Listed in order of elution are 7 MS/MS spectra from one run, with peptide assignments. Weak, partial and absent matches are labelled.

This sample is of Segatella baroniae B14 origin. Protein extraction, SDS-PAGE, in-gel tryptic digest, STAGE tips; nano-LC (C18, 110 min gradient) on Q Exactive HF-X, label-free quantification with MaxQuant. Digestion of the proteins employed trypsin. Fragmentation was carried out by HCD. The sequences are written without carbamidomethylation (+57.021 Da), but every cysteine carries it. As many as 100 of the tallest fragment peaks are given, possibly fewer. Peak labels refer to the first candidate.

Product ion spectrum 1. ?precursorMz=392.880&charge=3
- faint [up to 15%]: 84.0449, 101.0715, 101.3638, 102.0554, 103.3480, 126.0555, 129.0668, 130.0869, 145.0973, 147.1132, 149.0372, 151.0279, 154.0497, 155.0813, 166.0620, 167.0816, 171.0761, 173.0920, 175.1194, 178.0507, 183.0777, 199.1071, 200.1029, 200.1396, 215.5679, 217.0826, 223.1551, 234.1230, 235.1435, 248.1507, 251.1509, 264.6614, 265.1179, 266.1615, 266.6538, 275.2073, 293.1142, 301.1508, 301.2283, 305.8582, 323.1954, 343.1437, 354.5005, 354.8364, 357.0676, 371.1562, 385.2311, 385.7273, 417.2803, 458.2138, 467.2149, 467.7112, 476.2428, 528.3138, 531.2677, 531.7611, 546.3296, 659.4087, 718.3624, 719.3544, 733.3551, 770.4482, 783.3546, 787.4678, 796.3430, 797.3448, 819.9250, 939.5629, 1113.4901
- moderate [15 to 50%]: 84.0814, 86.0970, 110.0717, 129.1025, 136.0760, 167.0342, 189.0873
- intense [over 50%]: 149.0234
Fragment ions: 147.11 y1 +K, 275.21 y2 +K, 417.28 y4 +AA, 546.33 y5 +E, 659.41 y6 +I, 787.47 y7 +Q, 217.08 b2 +SE, 129.10 y1-H2O, 130.09 y1-NH3, 528.31 y5-H2O, 264.66 y5-H2O++, 770.45 y7-NH3, 385.23 y7-H2O++, 385.73 y7-NH3++, 371.16 b4-H2O, 189.09 a2, 301.15 internal TAQ, 84.04 E-H2O immonium, 84.08 K-NH3 immonium, 86.10 L/I immonium, 101.07 Q immonium, 102.06 E immonium
First choice: SETAQIEAAKK picked at isotope +1
Confidence in the match: 0.99
Other contenders: none close

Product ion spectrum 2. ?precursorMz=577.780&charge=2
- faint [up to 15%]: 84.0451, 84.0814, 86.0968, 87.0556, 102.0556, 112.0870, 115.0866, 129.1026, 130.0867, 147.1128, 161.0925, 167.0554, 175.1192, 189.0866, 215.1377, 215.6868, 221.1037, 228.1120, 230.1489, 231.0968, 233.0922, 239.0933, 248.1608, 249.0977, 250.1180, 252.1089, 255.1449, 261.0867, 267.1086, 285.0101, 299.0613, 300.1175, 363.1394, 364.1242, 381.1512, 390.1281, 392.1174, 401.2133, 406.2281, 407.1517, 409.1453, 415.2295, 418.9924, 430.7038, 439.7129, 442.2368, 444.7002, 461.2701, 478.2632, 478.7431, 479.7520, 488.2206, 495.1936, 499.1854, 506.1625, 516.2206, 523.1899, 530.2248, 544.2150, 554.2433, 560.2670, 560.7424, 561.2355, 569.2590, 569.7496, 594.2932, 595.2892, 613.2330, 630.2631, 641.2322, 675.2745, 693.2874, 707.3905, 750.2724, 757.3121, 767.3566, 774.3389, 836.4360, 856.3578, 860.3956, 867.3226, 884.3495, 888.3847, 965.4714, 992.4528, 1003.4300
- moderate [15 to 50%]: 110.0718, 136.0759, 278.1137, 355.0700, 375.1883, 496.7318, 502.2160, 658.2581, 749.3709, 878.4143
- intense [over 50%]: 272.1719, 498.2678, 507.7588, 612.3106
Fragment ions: 147.11 y1 +K, 248.16 y2 +T, 406.23 y4 +GT, 707.39 y7 +STL, 836.44 y8 +E, 965.47 y9 +E, 189.09 b2 +TS, 129.10 y1-H2O, 130.09 y1-NH3, 230.15 y2-H2O, 300.12 b3-H2O, 888.38 b9-H2O, 161.09 a2, 84.05 E-H2O immonium, 84.08 K-NH3 immonium, 86.10 L/I immonium, 102.06 E immonium
First choice: TSEESTLGTTK picked at isotope +1
Confidence in the match: 0.70
Other contenders: other (0.30)

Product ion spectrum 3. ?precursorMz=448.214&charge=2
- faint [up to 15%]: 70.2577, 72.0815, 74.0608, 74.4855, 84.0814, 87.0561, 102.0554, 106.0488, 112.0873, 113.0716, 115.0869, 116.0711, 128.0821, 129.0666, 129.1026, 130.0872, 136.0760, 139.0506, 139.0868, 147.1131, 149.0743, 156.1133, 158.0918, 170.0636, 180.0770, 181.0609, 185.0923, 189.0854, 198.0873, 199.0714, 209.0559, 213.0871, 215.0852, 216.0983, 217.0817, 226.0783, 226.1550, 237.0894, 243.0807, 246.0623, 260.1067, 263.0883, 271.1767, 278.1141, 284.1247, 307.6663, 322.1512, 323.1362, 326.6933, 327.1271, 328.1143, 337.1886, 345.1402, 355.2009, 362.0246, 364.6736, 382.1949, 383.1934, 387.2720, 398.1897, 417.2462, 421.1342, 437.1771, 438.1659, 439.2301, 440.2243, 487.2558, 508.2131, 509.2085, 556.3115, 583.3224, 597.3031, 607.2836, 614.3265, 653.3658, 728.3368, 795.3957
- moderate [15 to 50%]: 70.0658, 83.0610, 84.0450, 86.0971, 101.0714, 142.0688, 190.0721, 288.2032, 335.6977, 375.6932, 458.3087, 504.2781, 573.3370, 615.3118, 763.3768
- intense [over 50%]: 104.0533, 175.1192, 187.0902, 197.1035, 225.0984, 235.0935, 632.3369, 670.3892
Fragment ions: 175.12 y1 +R, 288.20 y2 +I, 417.25 y3 +E, 504.28 y4 +S, 632.34 y5 +Q, 763.38 y6 +M, 382.19 y6++, 263.09 b2 +MM, 158.09 y1-NH3, 271.18 y2-NH3, 487.26 y4-NH3, 614.33 y5-H2O, 615.31 y5-NH3, 307.67 y5-H2O++, 235.09 a2, 345.14 internal QSE, 84.05 E-H2O immonium, 86.10 L/I immonium, 101.07 Q immonium, 102.06 E immonium, 104.05 M immonium, 112.09 R-NH3 immonium
First choice: MMQSEIR picked at isotope +1
Confidence in the match: 0.99
Other contenders: none close

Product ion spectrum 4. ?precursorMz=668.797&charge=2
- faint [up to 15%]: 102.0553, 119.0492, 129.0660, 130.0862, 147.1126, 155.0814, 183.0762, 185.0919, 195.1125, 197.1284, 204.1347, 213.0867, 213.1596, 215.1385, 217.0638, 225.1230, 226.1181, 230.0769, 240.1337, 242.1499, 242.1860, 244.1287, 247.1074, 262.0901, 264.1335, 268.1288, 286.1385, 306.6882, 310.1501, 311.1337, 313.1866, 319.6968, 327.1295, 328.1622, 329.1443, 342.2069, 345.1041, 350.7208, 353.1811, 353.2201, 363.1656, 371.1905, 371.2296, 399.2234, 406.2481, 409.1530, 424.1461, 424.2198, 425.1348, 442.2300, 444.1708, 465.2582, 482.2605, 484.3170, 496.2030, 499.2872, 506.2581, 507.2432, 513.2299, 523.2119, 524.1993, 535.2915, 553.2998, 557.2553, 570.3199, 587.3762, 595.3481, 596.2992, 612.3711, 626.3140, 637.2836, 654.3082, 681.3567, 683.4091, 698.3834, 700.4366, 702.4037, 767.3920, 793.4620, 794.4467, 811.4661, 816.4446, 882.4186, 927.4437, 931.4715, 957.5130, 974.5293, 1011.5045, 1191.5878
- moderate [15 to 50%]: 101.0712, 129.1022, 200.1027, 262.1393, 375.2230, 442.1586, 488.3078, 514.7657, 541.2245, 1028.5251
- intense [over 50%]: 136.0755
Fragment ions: 147.11 y1 +K, 204.13 y2 +G, 507.24 y5 +TSD, 654.31 y6 +F, 927.44 y9 +SSV, 262.09 b2 +M[Oxidation]N, 409.15 b3 +F, 129.10 y1-H2O, 130.09 y1-NH3, 637.28 y6-NH3
First choice: M[Oxidation]NFSSVFTSDGK picked at isotope +1
Confidence in the match: 0.45
Other contenders: other (0.55)

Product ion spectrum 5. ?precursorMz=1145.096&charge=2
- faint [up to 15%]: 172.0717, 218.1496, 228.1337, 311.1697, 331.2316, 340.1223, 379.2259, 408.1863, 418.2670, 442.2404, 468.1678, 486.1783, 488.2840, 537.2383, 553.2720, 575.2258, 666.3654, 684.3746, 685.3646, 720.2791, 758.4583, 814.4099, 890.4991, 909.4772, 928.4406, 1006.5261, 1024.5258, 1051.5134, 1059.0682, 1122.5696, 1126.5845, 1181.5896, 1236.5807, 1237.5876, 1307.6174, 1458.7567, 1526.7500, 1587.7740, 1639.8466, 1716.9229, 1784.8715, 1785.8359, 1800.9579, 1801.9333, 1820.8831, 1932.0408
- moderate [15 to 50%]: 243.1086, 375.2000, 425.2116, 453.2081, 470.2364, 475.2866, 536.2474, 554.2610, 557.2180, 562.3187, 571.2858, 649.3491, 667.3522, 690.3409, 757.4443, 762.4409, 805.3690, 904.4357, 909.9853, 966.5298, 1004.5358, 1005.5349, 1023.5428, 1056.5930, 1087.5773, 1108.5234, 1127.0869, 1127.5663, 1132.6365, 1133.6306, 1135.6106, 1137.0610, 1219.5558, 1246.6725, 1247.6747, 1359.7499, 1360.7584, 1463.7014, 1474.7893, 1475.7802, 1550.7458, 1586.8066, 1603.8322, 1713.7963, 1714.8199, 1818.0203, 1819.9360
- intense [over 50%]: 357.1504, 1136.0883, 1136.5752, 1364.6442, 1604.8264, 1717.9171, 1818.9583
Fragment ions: 218.15 y2 +AK, 331.23 y3 +L, 418.27 y4 +S, 475.29 y5 +G, 562.32 y6 +S, 649.35 y7 +S, 762.44 y8 +L, 890.50 y9 +Q, 1004.54 y10 +N, 1132.64 y11 +K, 1247.67 y12 +N[Deamidated], 1360.76 y13 +I, 1475.78 y14 +D, 1604.83 y15 +E, 1717.92 y16 +L, 1818.96 y17 +T, 909.99 y17++, 1932.04 y18 +I, 966.53 y18++, 1023.54 y19++ +N, 1059.07 y20++ +A, 1087.58 y21++ +G, 172.07 b2 +NG, 243.11 b3 +A, 357.15 b4 +N, 470.24 b5 +I, 571.29 b6 +T, 684.37 b7 +L, 928.44 b9 +ED, 1526.75 b14, 1639.85 b15 +L, 1458.76 y14-NH3, 1586.81 y15-H2O, 1587.77 y15-NH3, 1800.96 y17-H2O, 1801.93 y17-NH3, 340.12 b4-NH3, 453.21 b5-NH3, 553.27 b6-H2O, 554.26 b6-NH3, 666.37 b7-H2O, 667.35 b7-NH3, 442.24 a5, 1136.09 p-NH3++, 228.13 internal NI, 1005.53 y10 M+1, 1133.63 y11 M+1
First choice: NGANITLEDIN[Deamidated]KNQLSSGSLAK picked at isotope +1
Confidence in the match: 0.80
Other contenders: NGANITLEDINKN[Deamidated]QLSSGSLAK picked at isotope +1 (0.10)

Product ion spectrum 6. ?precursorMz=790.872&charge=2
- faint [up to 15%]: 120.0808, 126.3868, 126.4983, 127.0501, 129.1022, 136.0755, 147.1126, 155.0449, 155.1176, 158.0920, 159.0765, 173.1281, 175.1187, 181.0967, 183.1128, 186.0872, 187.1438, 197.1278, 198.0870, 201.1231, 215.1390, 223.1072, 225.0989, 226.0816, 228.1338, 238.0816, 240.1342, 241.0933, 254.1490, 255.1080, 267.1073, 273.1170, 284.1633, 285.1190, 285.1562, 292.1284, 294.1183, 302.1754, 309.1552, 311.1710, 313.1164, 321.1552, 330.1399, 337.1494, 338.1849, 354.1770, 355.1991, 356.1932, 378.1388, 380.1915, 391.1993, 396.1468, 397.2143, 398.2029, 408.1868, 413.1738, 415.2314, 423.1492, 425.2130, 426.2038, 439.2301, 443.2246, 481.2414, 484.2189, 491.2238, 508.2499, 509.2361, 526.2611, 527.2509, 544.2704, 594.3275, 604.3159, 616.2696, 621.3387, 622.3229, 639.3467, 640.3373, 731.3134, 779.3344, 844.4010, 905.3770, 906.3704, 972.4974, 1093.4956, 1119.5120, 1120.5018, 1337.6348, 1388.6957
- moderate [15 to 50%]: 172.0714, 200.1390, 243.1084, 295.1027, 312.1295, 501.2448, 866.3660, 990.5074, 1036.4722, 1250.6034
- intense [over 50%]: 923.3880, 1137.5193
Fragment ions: 175.12 y1 +R, 338.18 y2 +Y, 501.24 y3 +Y, 616.27 y4 +D, 779.33 y5 +Y, 866.37 y6 +S, 923.39 y7 +G, 1036.47 y8 +L, 1137.52 y9 +T, 1250.60 y10 +I, 1337.63 y11 +S, 172.07 b2 +GN, 243.11 b3 +A, 330.14 b4 +S, 443.22 b5 +I, 544.27 b6 +T, 158.09 y1-NH3, 321.16 y2-NH3, 484.22 y3-NH3, 905.38 y7-H2O, 1119.51 y9-H2O, 1120.50 y9-NH3, 155.04 b2-NH3, 225.10 b3-H2O, 226.08 b3-NH3, 312.13 b4-H2O, 313.12 b4-NH3, 425.21 b5-H2O, 526.26 b6-H2O, 527.25 b6-NH3, 639.35 b7-H2O, 415.23 a5, 159.08 internal AS, 173.13 internal SI-CO, 183.11 internal SI-H2O, 186.09 internal NA, 187.14 internal IT-CO, 197.13 internal IT-H2O, 201.12 internal SI, 215.14 internal IT, 255.11 internal NAS-H2O, 273.12 internal NAS, 423.15 internal GSYD, 136.08 Y immonium
First choice: GNASITLGSYDYYR picked at isotope +1
Confidence in the match: 0.99
Other contenders: none close

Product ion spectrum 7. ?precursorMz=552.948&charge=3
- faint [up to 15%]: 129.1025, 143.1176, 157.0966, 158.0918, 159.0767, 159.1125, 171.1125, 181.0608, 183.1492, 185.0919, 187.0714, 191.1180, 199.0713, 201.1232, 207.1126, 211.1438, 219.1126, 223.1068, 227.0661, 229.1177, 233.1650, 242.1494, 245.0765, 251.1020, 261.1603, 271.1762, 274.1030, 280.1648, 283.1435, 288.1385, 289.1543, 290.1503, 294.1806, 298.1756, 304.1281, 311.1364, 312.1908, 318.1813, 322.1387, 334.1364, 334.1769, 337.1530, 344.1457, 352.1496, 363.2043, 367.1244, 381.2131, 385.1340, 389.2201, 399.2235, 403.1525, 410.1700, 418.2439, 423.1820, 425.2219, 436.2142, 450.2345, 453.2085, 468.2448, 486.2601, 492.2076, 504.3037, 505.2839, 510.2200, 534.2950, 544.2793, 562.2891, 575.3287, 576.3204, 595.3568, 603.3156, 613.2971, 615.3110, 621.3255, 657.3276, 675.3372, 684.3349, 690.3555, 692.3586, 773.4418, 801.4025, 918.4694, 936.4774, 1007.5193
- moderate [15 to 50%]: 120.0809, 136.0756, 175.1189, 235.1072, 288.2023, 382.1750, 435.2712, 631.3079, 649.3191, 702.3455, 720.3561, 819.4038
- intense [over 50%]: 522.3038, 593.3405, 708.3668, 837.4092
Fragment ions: 175.12 y1 +R, 288.20 y2 +L, 435.27 y3 +F, 522.30 y4 +S, 593.34 y5 +A, 708.37 y6 +D, 837.41 y7 +E, 936.48 y8 +V, 1007.52 y9 +A, 185.09 b2 +SP, 298.18 b3 +I, 399.22 b4 +T, 486.26 b5 +S, 649.32 b6 +Y, 720.36 b7 +A, 158.09 y1-NH3, 271.18 y2-NH3, 418.24 y3-NH3, 575.33 y5-H2O, 690.36 y6-H2O, 819.40 y7-H2O, 918.47 y8-H2O, 280.16 b3-H2O, 381.21 b4-H2O, 468.24 b5-H2O, 631.31 b6-H2O, 702.35 b7-H2O, 157.10 a2, 621.33 a6, 692.36 a7, 143.12 internal AV-CO, 159.08 internal AS, 171.11 internal AV, 183.15 internal PI-CO, 187.07 internal DA, 201.12 internal VE-CO, 207.11 internal YA-CO, 211.14 internal PI, 223.11 internal SY-CO, 227.07 internal ED-H2O, 229.12 internal VE, 233.17 internal FL-CO, 235.11 internal YA, 245.08 internal ED, 251.10 internal SY, 261.16 internal FL, 274.10 internal DAS, 294.18 internal PIT-H2O, 304.13 internal SYA-H2O, 312.19 internal PIT, 322.14 internal SYA, 334.18 internal YAV, 344.15 internal VED, 352.15 internal TSY, 562.29 internal PITSY, 120.08 F immonium, 136.08 Y immonium
First choice: SPITSYAVEDASFLR picked at isotope +1
Confidence in the match: 0.99
Other contenders: none close